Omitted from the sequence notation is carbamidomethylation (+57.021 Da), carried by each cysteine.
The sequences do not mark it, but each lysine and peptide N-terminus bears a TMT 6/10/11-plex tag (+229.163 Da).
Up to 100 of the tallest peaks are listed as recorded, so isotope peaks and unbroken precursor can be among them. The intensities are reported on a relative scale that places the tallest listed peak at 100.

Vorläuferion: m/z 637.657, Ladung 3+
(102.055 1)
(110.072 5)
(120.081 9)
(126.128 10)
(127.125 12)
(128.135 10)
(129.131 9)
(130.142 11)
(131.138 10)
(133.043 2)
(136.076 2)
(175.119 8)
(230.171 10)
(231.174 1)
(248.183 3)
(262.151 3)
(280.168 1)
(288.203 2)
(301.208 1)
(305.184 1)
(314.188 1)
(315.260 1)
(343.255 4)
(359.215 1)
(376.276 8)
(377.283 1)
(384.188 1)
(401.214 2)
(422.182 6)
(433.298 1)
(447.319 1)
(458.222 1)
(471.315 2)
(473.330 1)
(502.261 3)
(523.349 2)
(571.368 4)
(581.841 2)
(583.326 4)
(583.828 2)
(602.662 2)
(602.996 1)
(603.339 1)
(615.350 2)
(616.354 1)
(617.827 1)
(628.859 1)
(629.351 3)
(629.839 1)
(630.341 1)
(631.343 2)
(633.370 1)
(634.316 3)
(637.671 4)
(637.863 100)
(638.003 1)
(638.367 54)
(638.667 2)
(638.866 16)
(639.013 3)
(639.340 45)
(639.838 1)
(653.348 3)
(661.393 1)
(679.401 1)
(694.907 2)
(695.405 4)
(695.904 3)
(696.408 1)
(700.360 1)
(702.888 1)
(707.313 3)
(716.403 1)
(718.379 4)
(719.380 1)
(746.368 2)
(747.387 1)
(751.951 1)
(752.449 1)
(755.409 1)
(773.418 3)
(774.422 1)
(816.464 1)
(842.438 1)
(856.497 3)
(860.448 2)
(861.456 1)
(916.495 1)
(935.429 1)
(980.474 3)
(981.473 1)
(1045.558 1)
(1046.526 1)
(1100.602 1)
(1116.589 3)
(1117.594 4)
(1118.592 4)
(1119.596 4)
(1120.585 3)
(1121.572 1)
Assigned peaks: 175.12 is y1 +R; 401.21 is y3 +PE; 502.26 is y4 +T; 615.35 is y5 +L; 716.40 is y6 +T; 773.42 is y7 +G; 860.45 is y8 +S; 1046.53 is y10 +DA; 343.26 is b1 +I; 471.32 is b2 +Q; 631.34 is b3 +C; 718.38 is b4 +S; 980.47 is b6 +FD; 384.19 is y3-NH3; 755.41 is y7-H2O; 842.44 is y8-H2O; 700.36 is b4-H2O; 315.26 is a1; 102.06 is Imm-E; 120.08 is Imm-F; 133.04 is Imm-C(cam); 230.17 is cleaved tag; 126.13 is reporter ion; 127.13 is reporter ion; 128.14 is reporter ion; 129.13 is reporter ion; 130.14 is reporter ion; 131.14 is reporter ion; 231.17 is cleaved tag isotope; 616.35 is y5 isotope; 719.38 is b4 isotope; 774.42 is y7 isotope; 861.46 is y8 isotope; 981.47 is b6 isotope
Putative IDs: {"IQCSFDASGTLTPER": "almost certain, 99%"}
Calculated monoisotopic mass: 1909.9407 Da
Matched intensity: 28%
Cleavages seen: 13 of 14
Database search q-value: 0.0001
Source protein: Olfactomedin-like protein 3 (Olfml3, B0BNI5)
Residues: 345-359
Species: Rattus norvegicus
Observed mass: 1909.949 Da
Stretches of unproven order: P13-E14

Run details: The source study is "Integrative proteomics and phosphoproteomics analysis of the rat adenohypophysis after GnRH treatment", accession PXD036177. The sample analysed here came from Rattus norvegicus. Conditions of this sample: material: adenohypophysis; multiplexed conditions: negative control and GnRH (gonadorelin) treated. Cleaved with trypsin. Tandem mass spectra were obtained on Q Exactive HF by means of HCD fragmentation.